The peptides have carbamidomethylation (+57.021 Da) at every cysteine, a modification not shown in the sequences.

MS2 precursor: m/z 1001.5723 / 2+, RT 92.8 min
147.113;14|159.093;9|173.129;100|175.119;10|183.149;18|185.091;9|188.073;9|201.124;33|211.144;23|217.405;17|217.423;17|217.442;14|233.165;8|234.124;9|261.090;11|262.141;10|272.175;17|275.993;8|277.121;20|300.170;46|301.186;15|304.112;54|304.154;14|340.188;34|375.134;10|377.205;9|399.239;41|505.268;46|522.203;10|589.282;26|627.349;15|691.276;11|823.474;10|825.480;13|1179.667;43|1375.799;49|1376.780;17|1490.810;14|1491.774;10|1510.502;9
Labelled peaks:
y1 +K	147.113
y3 +GP	301.186
y8	825.480
y12	1179.667
y14 +PV	1375.799
y15 +D	1490.810
b2 +WL	300.170
b3 +V	399.239
b5 +ID	627.349
b7 +PV	823.474
a2	272.175
imm. W	159.093
Leading candidate: WLVIDPVPASVPTQVVGPK (90%)
Modifications: none; Formula: C95H152N22O25; Mass error: +0.1 ppm; Intensity explained: 33%; Bond coverage: 8 of 18; Source protein: Coiled-coil and C2 domain-containing protein 1A (CC2D1A, A0AAA9S628); Protein positions: 836-854; Species: Bos taurus

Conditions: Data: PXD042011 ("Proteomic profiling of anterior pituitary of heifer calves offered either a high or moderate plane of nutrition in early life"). The sample was prepared from Bos taurus. Recorded for this sample: material: anterior pituitary; time: 21 weeks of age. Proteins were cut into peptides with trypsin. Fragmentation: HCD; instrument: Q Exactive HF.